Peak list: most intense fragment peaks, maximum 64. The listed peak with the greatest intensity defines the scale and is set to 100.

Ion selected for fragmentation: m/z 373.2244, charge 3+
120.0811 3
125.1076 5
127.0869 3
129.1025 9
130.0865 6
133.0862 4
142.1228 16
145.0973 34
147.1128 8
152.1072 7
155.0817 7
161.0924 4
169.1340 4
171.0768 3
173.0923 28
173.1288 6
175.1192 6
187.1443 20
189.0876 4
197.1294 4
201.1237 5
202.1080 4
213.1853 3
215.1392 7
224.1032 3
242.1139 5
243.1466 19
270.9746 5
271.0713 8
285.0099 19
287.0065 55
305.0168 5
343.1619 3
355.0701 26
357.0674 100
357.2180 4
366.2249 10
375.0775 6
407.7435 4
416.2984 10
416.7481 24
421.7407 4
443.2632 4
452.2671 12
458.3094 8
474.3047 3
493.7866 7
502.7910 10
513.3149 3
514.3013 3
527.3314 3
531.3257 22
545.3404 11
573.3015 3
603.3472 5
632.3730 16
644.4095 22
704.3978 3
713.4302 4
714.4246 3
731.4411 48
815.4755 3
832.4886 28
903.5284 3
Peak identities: 147.1128 is y1 +K, 416.2984 is y3 +RL, 531.3257 is y4 +D, 644.4095 is y5 +I, 731.4411 is y6 +S, 366.2249 is y6^2+, 832.4886 is y7 +T, 416.7481 is y7^2+, 903.5284 is y8 +A, 452.2671 is y8^2+, 502.7910 is y9^2+ +T, 215.1392 is b2 +LT, 129.1025 is y1-H2O, 130.0865 is y1-NH3, 513.3149 is y4-H2O, 514.3013 is y4-NH3, 713.4302 is y6-H2O, 357.2180 is y6-H2O^2+, 407.7435 is y7-H2O^2+, 443.2632 is y8-H2O^2+, 493.7866 is y9-H2O^2+, 197.1294 is b2-H2O, 187.1443 is a2
Matches:
1. LTATSIDRLK (0.99)
Modified residues: none
Formula: C48H88N14O16
Mass error: +1.0 ppm
Explained intensity: 37%
Protein match: Apolipoprotein L3 (APOL3, O95236)
Residues the ladder does not order: R8-L9

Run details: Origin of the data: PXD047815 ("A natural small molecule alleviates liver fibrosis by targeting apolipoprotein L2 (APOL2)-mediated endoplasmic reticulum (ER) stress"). Origin (species): Homo sapiens. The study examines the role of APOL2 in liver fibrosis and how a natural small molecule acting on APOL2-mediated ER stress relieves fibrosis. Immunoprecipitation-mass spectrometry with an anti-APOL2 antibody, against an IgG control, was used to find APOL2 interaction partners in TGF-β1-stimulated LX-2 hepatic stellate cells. Sample details: strain: LX-2; material: cell lysate; treatment: TGF-β1. The digesting enzyme was trypsin. Note that the data were acquired on Q Exactive with HCD fragmentation.